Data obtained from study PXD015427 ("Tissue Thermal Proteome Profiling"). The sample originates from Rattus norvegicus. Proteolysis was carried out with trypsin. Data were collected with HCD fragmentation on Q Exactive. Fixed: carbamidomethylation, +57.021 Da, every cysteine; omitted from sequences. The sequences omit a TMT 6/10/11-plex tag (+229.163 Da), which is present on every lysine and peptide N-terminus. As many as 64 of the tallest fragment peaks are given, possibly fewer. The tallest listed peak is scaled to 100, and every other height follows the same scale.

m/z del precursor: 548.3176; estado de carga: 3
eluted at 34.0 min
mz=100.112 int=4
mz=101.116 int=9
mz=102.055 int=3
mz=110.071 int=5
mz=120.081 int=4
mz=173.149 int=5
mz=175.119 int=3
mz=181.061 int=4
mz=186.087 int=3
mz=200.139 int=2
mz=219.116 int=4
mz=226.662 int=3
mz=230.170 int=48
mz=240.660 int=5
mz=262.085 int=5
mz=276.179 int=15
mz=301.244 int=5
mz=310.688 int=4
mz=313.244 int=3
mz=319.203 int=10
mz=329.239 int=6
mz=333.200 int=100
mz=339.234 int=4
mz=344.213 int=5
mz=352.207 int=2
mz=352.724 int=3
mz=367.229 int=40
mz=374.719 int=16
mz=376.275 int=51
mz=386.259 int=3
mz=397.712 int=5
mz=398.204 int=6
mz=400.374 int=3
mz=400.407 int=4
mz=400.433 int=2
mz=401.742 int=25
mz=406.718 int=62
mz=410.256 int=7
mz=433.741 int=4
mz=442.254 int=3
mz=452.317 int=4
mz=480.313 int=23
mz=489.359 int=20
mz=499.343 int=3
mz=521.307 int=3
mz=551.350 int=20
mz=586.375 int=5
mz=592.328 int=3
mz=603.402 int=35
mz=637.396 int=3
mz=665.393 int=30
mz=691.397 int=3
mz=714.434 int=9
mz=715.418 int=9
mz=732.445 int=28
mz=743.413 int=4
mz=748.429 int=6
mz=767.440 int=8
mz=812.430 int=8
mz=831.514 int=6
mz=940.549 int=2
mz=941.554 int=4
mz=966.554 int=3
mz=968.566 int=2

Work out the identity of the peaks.
376.28  y1
489.36  y2
603.40  y3
732.45  y4
831.51  y5
367.23  b1
480.31  b2
240.66  b2++
551.35  b3
276.18  b3++
665.39  b4
333.20  b4++
812.43  b5
406.72  b5++
586.38  y3-NH3
714.43  y4-H2O
715.42  y4-NH3
748.43  b5-CH4SO
397.71  b5-H2O++
398.20  b5-NH3++
339.23  a1
452.32  a2
637.40  a4
186.09  internal-AN
262.09  internal-NM[Oxidation]
102.06  imm. E
110.07  imm. H
230.17  whole tag

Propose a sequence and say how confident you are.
{"HIANM[Oxidation]VENLK": "confident"}

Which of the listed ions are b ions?
b1, b2, b3, b4 and b5.

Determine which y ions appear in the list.
y1, y2, y3, y4 and y5.

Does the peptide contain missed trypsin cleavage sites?
Zero.